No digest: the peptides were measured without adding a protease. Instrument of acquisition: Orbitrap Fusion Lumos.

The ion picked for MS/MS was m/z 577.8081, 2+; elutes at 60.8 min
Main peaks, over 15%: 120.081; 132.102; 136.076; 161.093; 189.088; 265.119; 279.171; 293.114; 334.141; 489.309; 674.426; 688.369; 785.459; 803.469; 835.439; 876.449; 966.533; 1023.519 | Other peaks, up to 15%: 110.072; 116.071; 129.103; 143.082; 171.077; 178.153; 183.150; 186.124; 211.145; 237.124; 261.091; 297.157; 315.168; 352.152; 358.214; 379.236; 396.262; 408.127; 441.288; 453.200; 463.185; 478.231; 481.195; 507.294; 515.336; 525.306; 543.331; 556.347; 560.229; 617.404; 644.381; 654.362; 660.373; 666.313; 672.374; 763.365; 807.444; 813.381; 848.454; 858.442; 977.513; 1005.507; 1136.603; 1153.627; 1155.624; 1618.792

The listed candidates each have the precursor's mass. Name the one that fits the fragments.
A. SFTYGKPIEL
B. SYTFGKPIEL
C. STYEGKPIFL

C = STYEGKPIFL.

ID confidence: very high
Marked peaks: 120.08: F immonium | 132.10: y(1) | 136.08: Y immonium | 161.09: a(2) | 171.08: b(2)-H2O | 183.15: int. PI-CO | 186.12: int. GK | 189.09: b(2) | 211.15: int. PI | 237.12: int. TY-CO | 265.12: int. TY | 279.17: y(2) | 293.11: int. YE | 297.16: int. EGK-H2O | 315.17: int. EGK | 334.14: b(3)-H2O | 352.15: b(3) | 358.21: int. PIF | 396.26: int. GKPI | 453.20: a(4) | 463.19: b(4)-H2O | 478.23: int. YEGK | 481.20: b(4) | 489.31: y(4) | 617.40: y(5) | 666.31: b(6) | 674.43: y(6) | 763.37: b(7) | 785.46: y(7)-H2O | 803.47: y(7) | 848.45: a(8) | 858.44: b(8)-H2O | 876.45: b(8) | 966.53: y(8) | 1005.51: b(9)-H2O | 1023.52: b(9)